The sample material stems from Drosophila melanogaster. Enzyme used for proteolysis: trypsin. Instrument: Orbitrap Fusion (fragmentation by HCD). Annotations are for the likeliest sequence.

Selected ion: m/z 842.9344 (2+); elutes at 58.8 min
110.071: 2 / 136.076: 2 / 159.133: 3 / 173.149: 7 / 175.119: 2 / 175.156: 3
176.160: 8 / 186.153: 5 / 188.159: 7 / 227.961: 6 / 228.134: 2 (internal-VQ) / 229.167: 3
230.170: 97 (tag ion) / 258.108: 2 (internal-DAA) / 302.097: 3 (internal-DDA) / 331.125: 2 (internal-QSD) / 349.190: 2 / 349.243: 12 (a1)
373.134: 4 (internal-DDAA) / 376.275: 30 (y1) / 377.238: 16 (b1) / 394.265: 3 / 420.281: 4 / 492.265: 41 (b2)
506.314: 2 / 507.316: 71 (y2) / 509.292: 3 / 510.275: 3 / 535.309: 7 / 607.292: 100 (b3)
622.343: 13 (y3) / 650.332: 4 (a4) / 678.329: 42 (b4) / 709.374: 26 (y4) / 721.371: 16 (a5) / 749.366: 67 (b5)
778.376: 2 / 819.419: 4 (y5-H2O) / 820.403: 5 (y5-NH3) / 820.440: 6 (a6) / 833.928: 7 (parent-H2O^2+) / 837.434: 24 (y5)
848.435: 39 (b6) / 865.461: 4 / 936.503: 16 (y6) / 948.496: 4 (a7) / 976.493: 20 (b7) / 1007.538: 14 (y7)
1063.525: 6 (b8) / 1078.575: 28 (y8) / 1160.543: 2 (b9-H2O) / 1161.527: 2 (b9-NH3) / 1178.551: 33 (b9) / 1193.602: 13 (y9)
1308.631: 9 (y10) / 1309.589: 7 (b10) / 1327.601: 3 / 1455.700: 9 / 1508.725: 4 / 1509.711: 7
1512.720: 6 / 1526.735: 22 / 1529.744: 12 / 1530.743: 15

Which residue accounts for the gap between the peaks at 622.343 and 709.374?
A gap of 87.031 fits serine (S), residue mass 87.032.

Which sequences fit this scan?
[+229.1629]-FDDAAVQSDMK[+229.1629]
Est. probability: 99%

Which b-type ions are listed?
b1, b2, b3, b4, b5, b6, b7, b8, b9 and b10.

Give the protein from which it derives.
Heat shock 70 kDa protein cognate 4 (Hsc70-4, P11147), residues 78 to 88.

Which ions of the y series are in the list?
y1, y2, y3, y4, y5, y6, y7, y8, y9 and y10.

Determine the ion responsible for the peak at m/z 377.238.
The peak at m/z 377.238 is assigned to b1, which represents the first residue (F), charge 1+.